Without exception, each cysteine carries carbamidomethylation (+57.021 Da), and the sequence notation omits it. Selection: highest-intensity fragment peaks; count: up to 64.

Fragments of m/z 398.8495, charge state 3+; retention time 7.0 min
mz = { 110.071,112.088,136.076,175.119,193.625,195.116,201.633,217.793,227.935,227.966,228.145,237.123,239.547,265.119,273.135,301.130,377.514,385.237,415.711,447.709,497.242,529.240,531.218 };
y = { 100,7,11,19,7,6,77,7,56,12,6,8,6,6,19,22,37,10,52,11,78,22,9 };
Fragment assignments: {"imm(H)": 110.071, "imm(R-17)": 112.088, "imm(Y)": 136.076, "y1": 175.119, "y3^2": 201.633, "int(AR)": 228.145, "int(YT-28)": 237.123, "int(YT)": 265.119, "a2": 273.135, "b2": 301.130, "p-64^3": 377.514, "y7-64^2": 415.711, "y7^2": 447.709, "y8-64^2": 497.242, "y8^2": 529.240, "b4": 531.218}
Candidates, best first:
* HYTEM[Oxidation]DARR, firm
Mods: oxidation on M5
Calculated mass: 1193.5248 Da
Precursor error: +1.6 ppm
Protein match: Cdc42 effector protein 1 (Cdc42ep1, Q91W92)
Position in protein: 348-356
Organism: Mus musculus
Measured neutral mass: 1193.527 Da

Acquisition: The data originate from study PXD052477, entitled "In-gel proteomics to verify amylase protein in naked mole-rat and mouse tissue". The study's record names Mus musculus and Heterocephalus glaber. Sample details: extract: in-gel tryptic digest. The digesting enzyme was trypsin. Spectra were acquired by HCD fragmentation; the instrument was Orbitrap Exploris 480.